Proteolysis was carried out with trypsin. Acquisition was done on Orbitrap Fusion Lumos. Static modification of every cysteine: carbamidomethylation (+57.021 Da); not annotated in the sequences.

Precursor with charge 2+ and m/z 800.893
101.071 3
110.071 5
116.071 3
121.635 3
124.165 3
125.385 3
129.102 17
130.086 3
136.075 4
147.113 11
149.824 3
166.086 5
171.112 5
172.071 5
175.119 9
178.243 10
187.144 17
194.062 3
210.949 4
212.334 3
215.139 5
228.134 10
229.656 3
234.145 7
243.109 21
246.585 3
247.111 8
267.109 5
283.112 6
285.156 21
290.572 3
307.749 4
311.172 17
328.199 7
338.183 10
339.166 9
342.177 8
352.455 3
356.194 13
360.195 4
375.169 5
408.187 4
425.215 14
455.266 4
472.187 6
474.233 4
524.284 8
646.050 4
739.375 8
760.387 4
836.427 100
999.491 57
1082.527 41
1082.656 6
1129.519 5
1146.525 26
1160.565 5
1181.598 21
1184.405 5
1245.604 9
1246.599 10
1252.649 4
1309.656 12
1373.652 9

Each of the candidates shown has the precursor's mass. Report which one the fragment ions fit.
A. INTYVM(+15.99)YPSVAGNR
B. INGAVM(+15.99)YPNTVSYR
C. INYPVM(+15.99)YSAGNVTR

B, i.e. INGAVM(+15.99)YPNTVSYR. Matching b and y ions: 3 for A, 14 for B and 3 for C.

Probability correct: 99%
Explained peaks: 175.119 is y1 +R, 338.183 is y2 +Y, 425.215 is y3 +S, 524.284 is y4 +V, 739.375 is y6 +NT, 836.427 is y7 +P, 999.491 is y8 +Y, 1146.525 is y9 +M(+15.99), 1245.604 is y10 +V, 1373.652 is y12 +GA, 228.134 is b2 +IN, 285.156 is b3 +G, 356.194 is b4 +A, 455.266 is b5 +V, 408.187 is y3-NH3, 1082.527 is y9-CH4SO, 1181.598 is y10-CH4SO, 1309.656 is y12-CH4SO, 339.166 is b4-NH3, 328.199 is a4, 171.112 is int. AV, 172.071 is int. NG, 243.109 is int. NGA, 247.111 is int. VM(+15.99), 342.177 is int. NGAV, 375.169 is int. YPN, 136.075 is immonium Y, 1246.599 is y10 isotope